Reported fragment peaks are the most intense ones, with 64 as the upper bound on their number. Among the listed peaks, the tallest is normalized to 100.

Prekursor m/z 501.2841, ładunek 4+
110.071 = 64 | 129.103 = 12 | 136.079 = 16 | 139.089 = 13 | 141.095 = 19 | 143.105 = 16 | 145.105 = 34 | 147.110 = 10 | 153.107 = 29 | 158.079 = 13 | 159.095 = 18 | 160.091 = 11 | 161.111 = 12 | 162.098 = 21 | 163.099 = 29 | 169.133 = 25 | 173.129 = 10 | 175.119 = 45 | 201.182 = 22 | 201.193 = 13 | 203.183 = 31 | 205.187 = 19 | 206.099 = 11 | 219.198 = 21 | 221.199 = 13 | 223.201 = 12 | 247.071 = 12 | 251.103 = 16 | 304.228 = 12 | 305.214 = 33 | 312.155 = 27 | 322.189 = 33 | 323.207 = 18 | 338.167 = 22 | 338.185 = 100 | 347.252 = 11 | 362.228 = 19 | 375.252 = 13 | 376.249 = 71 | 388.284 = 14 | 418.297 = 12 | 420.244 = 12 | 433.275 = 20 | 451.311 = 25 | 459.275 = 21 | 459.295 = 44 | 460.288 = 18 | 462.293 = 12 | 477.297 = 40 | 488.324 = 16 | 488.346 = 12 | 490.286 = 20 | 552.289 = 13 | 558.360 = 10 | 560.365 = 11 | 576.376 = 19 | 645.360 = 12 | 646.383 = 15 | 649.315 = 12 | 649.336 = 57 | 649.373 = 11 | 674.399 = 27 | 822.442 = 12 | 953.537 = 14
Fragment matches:
- 175.119: y1
- 338.185: y2
- 552.289: y4
- 649.336: y5
- 376.249: b1
- 477.297: b2
- 576.376: b3
- 822.442: b5
- 459.295: b2-18
- 558.360: b3-18
- 136.079: Imm-Y
- 305.214: intact tag
Sequence: (itraq8)-ATVMDVK(itraq8)PVDYR
Posterior probability: 0.99
Precursor error: -5.3 ppm
Explained intensity: 33%
Bond coverage: 8 of 11
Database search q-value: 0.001
Protein: Replication protein A subunit (RPA1, A0ABI8AJ31)
Residues: 590-601
Protein's organism: Felis catus
Neutral mass: 2001.107 Da
Order not fixed by the main ion series: M4-D5, V6-K7, V9-D10

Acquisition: Organism: Felis catus. Recorded for this sample: time: 7 days post-infection. Peptides were produced with trypsin as the protease. The mass spectrometer used for acquisition was TripleTOF 5600.